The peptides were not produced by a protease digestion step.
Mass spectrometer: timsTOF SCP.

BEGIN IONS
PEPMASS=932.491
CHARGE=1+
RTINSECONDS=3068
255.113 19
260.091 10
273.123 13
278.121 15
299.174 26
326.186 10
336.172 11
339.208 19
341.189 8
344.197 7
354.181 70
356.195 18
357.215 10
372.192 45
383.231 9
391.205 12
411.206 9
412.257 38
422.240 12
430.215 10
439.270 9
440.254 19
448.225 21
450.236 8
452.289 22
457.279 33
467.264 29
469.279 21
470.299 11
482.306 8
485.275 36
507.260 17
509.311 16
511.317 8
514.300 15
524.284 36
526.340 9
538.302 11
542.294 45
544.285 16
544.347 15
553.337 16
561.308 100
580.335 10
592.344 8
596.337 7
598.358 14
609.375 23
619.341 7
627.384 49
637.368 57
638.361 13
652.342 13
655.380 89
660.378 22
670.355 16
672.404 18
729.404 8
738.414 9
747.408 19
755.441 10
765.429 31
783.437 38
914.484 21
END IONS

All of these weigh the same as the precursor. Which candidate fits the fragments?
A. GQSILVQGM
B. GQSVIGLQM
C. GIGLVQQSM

The answer is GQSVIGLQM, option B. Count of matched b and y ions: 5 for A, 12 for B and 1 for C.

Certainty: firm, 99%
Fragment matches: 273.123 [b3] | 278.121 [y2] | 299.174 [int. GLQ] | 344.197 [a4] | 354.181 [b4-H2O] | 357.215 [int. SVIG] | 372.192 [b4] | 391.205 [y3] | 412.257 [int. IGLQ] | 430.215 [y4-H2O] | 448.225 [y4] | 457.279 [a5] | 467.264 [b5-H2O] | 485.275 [b5] | 514.300 [a6] | 524.284 [b6-H2O] | 542.294 [b6] | 544.285 [y5-NH3] | 561.308 [y5] | 627.384 [a7] | 637.368 [b7-H2O] | 638.361 [b7-NH3] | 655.380 [b7] | 660.378 [y6] | 729.404 [y7-H2O] | 747.408 [y7] | 755.441 [a8] | 765.429 [b8-H2O] | 783.437 [b8] | 914.484 [prec-H2O]